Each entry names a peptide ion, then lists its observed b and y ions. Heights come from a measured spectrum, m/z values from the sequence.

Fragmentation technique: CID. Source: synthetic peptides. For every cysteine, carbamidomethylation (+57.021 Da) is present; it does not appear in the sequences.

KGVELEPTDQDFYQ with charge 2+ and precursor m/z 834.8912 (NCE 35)
285.192 1 b3
310.140 20 y2
377.211 1 b7(2+)
414.235 3 b4
457.208 4 y3
485.248 1 b9(2+)
527.319 15 b5
549.277 1 b10(2+)
572.235 3 y4
606.791 3 b11(2+)
656.361 100 b6
680.325 16 b12(2+)
700.294 6 y5
753.414 7 b7
761.857 47 b13(2+)
815.321 5 y6
854.462 7 b8
916.368 1 y7
969.489 14 b9
1013.421 99 y8
1097.547 12 b10
1142.464 15 y9
1212.574 14 b11
1255.548 4 y10
1359.643 54 b12
1384.590 3 y11
1483.659 1 y12
1522.706 43 b13
1540.680 1 y13

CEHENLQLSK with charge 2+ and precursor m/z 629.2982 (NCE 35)
234.145 17 y2
290.081 8 b2
294.689 1 y5(2+)
347.229 20 y3
392.158 3 b6(2+)
416.232 7 y7(2+)
427.139 20 b3
456.187 6 b7(2+)
475.287 18 y4
484.762 100 y8(2+)
549.283 18 y9(2+)
556.182 44 b4
556.245 44 b9(2+)
588.372 35 y5
670.225 10 b5
702.414 27 y6
783.309 20 b6
831.457 30 y7
911.368 18 b7
968.516 36 y8
1024.452 34 b8
1097.559 1 y9
1111.484 17 b9

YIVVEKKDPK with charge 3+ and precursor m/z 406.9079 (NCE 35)
147.113 3 y1
180.100 1 y3(2+)
244.147 36 y4(2+)
244.166 36 y2
277.155 9 b2
308.195 3 y5(2+)
359.193 1 y3
366.718 1 b6(2+)
376.223 2 b3
422.250 1 y7(2+)
430.766 1 b7(2+)
471.785 29 y8(2+)
475.292 1 b4
488.279 100 b8(2+)
528.327 6 y9(2+)
604.334 1 b5
615.382 1 y5
732.429 1 b6
744.425 1 y6
843.493 1 y7
860.524 1 b7
942.562 1 y8
975.551 1 b8

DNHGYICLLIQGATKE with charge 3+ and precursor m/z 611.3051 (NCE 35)
189.105 1 y3(2+)
230.077 1 b2
253.134 1 y5(2+)
276.155 2 y2
294.114 1 b5(2+)
317.164 1 y6(2+)
350.656 1 b6(2+)
367.136 2 b3
373.706 1 y7(2+)
377.203 1 y3
424.158 1 b4
430.248 1 y8(2+)
430.671 1 b7(2+)
448.240 1 y4
487.213 7 b8(2+)
505.262 4 y5
543.755 16 b9(2+)
587.221 1 b5
600.298 9 b10(2+)
633.320 2 y6
664.327 10 b11(2+)
692.838 1 b12(2+)
700.305 1 b6
704.879 1 y12(2+)
728.356 7 b13(2+)
733.390 1 y13(2+)
746.404 3 y7
778.880 14 b14(2+)
801.919 1 y14(2+)
842.927 100 b15(2+)
858.941 1 y15(2+)
859.488 1 y8
860.336 1 b7
972.572 1 y9
973.420 2 b8
1086.504 2 b9
1132.603 1 y10
1199.588 1 b10
1327.646 1 b11
1384.668 1 b12
1455.705 1 b13
1556.753 1 b14

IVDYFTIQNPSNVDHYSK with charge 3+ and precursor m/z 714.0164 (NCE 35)
213.160 9 b2
234.145 1 y2
328.187 13 b3
374.685 1 y6(2+)
397.208 1 y3
431.706 1 y7(2+)
475.222 1 y8(2+)
491.250 8 b4
523.749 7 y9(2+)
534.267 1 y4
580.770 20 y10(2+)
638.318 14 b5
644.799 17 y11(2+)
649.294 2 y5
701.341 20 y12(2+)
739.366 3 b6
748.362 1 y6
751.865 63 y13(2+)
825.400 100 y14(2+)
852.450 4 b7
862.405 1 y7
872.420 1 b15(2+)
949.437 1 y8
953.952 1 b16(2+)
980.509 5 b8
997.468 2 b17(2+)
1013.979 11 y17(2+)
1046.490 3 y9
1094.552 1 b9
1160.533 2 y10
1288.592 1 y11
1392.679 1 b12
1502.723 1 y13

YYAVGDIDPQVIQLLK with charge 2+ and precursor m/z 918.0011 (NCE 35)
260.197 1 y2
327.134 14 b2
373.281 4 y3
398.171 27 b3
497.239 13 b4
501.340 16 y4
527.319 1 y9(2+)
554.261 3 b5
583.861 1 y10(2+)
614.424 21 y5
641.374 1 y11(2+)
669.288 14 b6
713.492 6 y6
719.419 22 y13(2+)
754.938 24 y14(2+)
782.372 29 b7
836.469 3 y15(2+)
841.551 2 y7
897.399 43 b8
938.603 90 y8
994.452 1 b9
1053.630 100 y9
1122.510 3 b10
1166.714 32 y10
1221.579 14 b11
1281.741 21 y11
1334.663 13 b12
1338.763 90 y12
1437.831 17 y13
1462.721 5 b13
1508.868 5 y14
1575.805 4 b14
1671.932 1 y15
1688.889 5 b15

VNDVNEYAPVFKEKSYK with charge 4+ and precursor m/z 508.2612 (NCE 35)
147.113 1 y1
199.108 1 y3(2+)
214.119 7 b2
263.155 1 y4(2+)
310.176 1 y2
327.676 6 y5(2+)
329.146 9 b3
343.531 1 y8(3+)
375.882 54 y9(3+)
391.724 1 y6(2+)
397.208 1 y3
399.561 15 y10(3+)
428.214 8 b4
453.915 22 y11(3+)
465.258 5 y7(2+)
496.929 9 y12(3+)
514.792 2 y8(2+)
525.303 3 y4
534.944 13 y13(3+)
542.257 7 b5
545.279 1 b14(3+)
563.319 100 y9(2+)
567.966 11 y14(3+)
574.290 1 b15(3+)
598.837 50 y10(2+)
606.309 68 y15(3+)
628.644 1 b16(3+)
644.323 62 y16(3+)
654.346 6 y5
671.299 28 b6
680.369 72 y11(2+)
688.846 2 b12(2+)
744.890 11 y12(2+)
782.441 1 y6
801.912 23 y13(2+)
817.415 9 b14(2+)
834.363 12 b7
851.446 4 y14(2+)
905.400 2 b8
908.959 1 y15(2+)
929.509 1 y7
1028.578 1 y8
1359.731 1 y11

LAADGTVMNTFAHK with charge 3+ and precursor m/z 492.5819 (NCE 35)
142.589 1 y2(2+)
147.113 1 y1
178.108 1 y3(2+)
185.128 38 b2
251.642 1 y4(2+)
256.166 5 b3
284.172 1 y2
302.166 1 y5(2+)
355.209 2 y3
359.188 2 y6(2+)
371.193 5 b4
428.214 1 b5
474.242 13 y8(2+)
502.277 3 y4
529.262 1 b6
553.277 23 y10(2+)
603.325 3 y5
610.790 58 y11(2+)
628.330 6 b7
665.316 3 b13(2+)
681.827 100 y13(2+)
717.368 5 y6
759.371 1 b8
848.408 5 y7
873.413 1 b9
947.477 2 y8
974.461 1 b10
1048.524 1 y9
1105.546 1 y10
1220.573 1 y11

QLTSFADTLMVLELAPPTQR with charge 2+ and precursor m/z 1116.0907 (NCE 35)
404.225 1 y3
430.230 1 b4
501.278 2 y4
562.327 1 y10(2+)
577.298 1 b5
598.331 100 y5
627.847 1 y11(2+)
669.368 16 y6
684.389 1 y12(2+)
734.913 1 y13(2+)
763.362 2 b7
782.452 7 y7
792.427 1 y14(2+)
864.410 1 b8
901.479 1 y16(2+)
911.495 12 y8
977.494 3 b9
995.519 2 y18(2+)
1024.579 11 y9
1108.534 1 b10
1123.647 3 y10
1207.603 4 b11
1254.688 5 y11
1320.687 6 b12
1367.771 2 y12
1449.729 5 b13
1468.819 3 y13
1562.813 8 b14
1583.846 2 y14
1633.851 54 b15
1654.883 1 y15
1827.956 1 b17
1888.984 1 y17
1929.004 1 b18
1990.031 2 y18